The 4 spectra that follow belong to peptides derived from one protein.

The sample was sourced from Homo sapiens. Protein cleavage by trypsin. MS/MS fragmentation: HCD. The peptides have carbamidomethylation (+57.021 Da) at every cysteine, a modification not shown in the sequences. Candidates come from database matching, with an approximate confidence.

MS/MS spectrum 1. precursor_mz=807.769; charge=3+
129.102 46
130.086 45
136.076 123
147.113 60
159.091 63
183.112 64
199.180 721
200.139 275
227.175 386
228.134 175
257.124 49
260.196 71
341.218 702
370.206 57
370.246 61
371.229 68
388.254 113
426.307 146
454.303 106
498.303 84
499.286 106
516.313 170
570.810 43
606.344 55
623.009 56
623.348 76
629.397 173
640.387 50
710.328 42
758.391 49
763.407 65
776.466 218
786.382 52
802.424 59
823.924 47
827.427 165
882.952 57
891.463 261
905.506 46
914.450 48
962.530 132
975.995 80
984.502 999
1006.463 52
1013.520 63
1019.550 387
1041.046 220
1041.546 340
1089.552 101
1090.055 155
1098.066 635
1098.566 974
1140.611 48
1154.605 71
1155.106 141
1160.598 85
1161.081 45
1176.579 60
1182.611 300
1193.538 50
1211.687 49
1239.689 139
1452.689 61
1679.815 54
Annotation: y1 = 147.11, y2 = 260.20, y3 = 388.25, y4 = 516.31, y5 = 629.40, y6 = 776.47, y7 = 905.51, y8 = 962.53, y9 = 1019.55, y10 = 1182.61, y14++ = 827.43, y15++ = 891.46, y16++ = 984.50, y17++ = 1041.05, y18++ = 1098.07, y19++ = 1154.61, b2 = 227.18, b3 = 341.22, b4 = 454.30, b5 = 640.39, b9 = 1140.61, b9++ = 570.81, b10 = 1239.69, y1-H2O = 129.10, y1-NH3 = 130.09, y3-H2O = 370.25, y3-NH3 = 371.23, y4-H2O = 498.30, y4-NH3 = 499.29, y15-NH3++ = 882.95, y16-NH3++ = 976.00, y18-NH3++ = 1089.55, b5-NH3 = 623.35, a2 = 199.18, a4 = 426.31, a10 = 1211.69, int(LN-CO) = 200.14, int(LN) = 228.13, int(QQ) = 257.12, int(IQQ) = 370.21, immonium Y = 136.08, immonium W = 159.09, y17++ 13C = 1041.55, y18-NH3++ 13C = 1090.06, y18++ 13C = 1098.57, y19++ 13C = 1155.11
Suggested sequence: LLNIWQERSVYGGEFIQQLK (secure, 99%)

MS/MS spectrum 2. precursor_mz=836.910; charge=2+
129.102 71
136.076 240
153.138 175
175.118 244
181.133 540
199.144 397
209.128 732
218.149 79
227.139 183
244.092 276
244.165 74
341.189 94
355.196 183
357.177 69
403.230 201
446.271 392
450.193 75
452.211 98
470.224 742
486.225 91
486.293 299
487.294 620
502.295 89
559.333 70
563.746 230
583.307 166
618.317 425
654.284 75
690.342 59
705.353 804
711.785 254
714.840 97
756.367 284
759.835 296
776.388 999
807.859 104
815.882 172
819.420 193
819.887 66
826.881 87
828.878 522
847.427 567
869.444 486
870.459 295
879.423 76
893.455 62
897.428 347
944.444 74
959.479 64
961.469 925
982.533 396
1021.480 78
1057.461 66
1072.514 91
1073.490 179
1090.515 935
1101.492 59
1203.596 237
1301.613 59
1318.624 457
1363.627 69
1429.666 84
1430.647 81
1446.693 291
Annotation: y1 = 175.12, y4 = 446.27, y6 = 618.32, y7 = 705.35, y8 = 776.39, y9 = 847.43, y10 = 961.47, y11 = 1090.52, y12 = 1203.60, y13 = 1318.62, y14 = 1446.69, b2 = 227.14, b3 = 355.20, b4 = 470.22, b5 = 583.31, b8 = 897.43, y10-NH3 = 944.44, y11-NH3 = 1073.49, y14-NH3 = 1429.67, y14-H2O++ = 714.84, b2-H2O = 209.13, b4-H2O = 452.21, b8-H2O = 879.42, a2 = 199.14, int(QD) = 244.09, int(LQD) = 357.18
Suggested sequence: (+42.01)-ALQDLENAASGDATVR (secure, 99%)

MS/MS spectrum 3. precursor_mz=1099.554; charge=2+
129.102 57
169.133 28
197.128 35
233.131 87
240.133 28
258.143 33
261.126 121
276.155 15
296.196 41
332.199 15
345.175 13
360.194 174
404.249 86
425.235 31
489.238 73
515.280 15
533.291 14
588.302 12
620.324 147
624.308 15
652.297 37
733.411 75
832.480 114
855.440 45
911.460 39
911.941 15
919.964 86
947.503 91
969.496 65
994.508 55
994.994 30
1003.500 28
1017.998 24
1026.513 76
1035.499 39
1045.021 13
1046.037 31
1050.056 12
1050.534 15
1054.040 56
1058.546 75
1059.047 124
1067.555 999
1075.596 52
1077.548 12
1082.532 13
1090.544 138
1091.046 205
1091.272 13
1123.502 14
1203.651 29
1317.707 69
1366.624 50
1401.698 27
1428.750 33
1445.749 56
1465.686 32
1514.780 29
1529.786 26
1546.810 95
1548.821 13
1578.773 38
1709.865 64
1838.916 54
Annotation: y2 = 276.16, y3 = 404.25, y4 = 533.29, y5 = 620.32, y6 = 733.41, y7 = 832.48, y8 = 947.50, y9 = 1075.60, y10 = 1203.65, y11 = 1317.71, y12 = 1445.75, y13 = 1546.81, y14 = 1709.87, y14++ = 855.44, y15 = 1838.92, y15++ = 919.96, y16++ = 969.50, b2 = 261.13, b3 = 360.19, b4 = 489.24, b5 = 652.30, b9 = 1123.50, b11 = 1366.62, b12 = 1465.69, b13 = 1578.77, b17++ = 1026.51, y1-H2O = 129.10, y2-H2O = 258.14, y4-H2O = 515.28, y12-NH3 = 1428.75, y13-NH3 = 1529.79, y15-NH3++ = 911.46, b2-CH4SO = 197.13, b3-CH4SO = 296.20, b4-CH4SO = 425.24, b5-CH4SO = 588.30, b12-CH4SO = 1401.70, b13-CH4SO = 1514.78, b17-NH3++ = 1018.00, a2 = 233.13, a3 = 332.20, a5 = 624.31, precursor-CH4SO++ = 1067.56, precursor-H2O++ = 1090.54, precursor-NH3++ = 1091.05, int(SEK) = 345.18
Suggested sequence: M(+15.99)LVEYTQNQKDVLSEKEK (secure, 99%)

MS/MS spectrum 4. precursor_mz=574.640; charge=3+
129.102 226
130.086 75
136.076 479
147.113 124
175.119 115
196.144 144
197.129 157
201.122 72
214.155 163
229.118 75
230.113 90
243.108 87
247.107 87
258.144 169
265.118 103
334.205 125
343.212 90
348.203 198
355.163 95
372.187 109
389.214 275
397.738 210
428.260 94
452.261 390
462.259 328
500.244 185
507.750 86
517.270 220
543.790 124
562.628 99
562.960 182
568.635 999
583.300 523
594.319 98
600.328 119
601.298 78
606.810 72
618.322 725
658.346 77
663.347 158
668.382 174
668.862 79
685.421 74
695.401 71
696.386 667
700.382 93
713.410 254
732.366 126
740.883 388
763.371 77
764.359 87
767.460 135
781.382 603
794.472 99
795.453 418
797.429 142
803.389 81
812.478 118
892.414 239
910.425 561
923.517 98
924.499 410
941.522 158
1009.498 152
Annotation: y1 = 147.11, y3 = 389.21, y4 = 517.27, y5 = 618.32, y6 = 781.38, y7 = 910.43, y8 = 1009.50, y12++ = 740.88, y13++ = 797.43, b5 = 600.33, b6 = 713.41, b7 = 812.48, b8 = 941.52, y1-H2O = 129.10, y1-NH3 = 130.09, y2-NH3 = 258.14, y3-NH3 = 372.19, y4-NH3 = 500.24, y5-NH3 = 601.30, y6-H2O = 763.37, y6-NH3 = 764.36, y7-H2O = 892.41, y12-NH3++ = 732.37, b4-NH3 = 452.26, b5-NH3 = 583.30, b6-H2O = 695.40, b6-NH3 = 696.39, b6-H2O++ = 348.20, b7-H2O = 794.47, b7-NH3 = 795.45, b7-H2O++ = 397.74, b8-H2O = 923.52, b8-NH3 = 924.50, b8-H2O++ = 462.26, b9-H2O++ = 543.79, b10-H2O++ = 594.32, b11-H2O++ = 658.35, a2 = 214.16, a6 = 685.42, precursor-H2O+++ = 568.64, int(VE-CO) = 201.12, int(VE) = 229.12, int(TQ) = 230.11, int(QN) = 243.11, int(YT-H2O) = 247.11, int(YT) = 265.12, immonium Y = 136.08
Suggested sequence: QLARMLVEYTQNQK (secure, 99%)

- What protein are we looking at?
  Regulation of nuclear pre-mRNA domain-containing protein 1B (RPRD1B, Q9NQG5).

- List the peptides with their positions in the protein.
  LLNIWQERSVYGGEFIQQLK (107-126), ALQDLENAASGDATVR (183-198), QLARMLVEYTQNQK (253-266), MLVEYTQNQKDVLSEKEK (257-274).

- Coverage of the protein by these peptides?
  58 of the 326 residues, or 18%.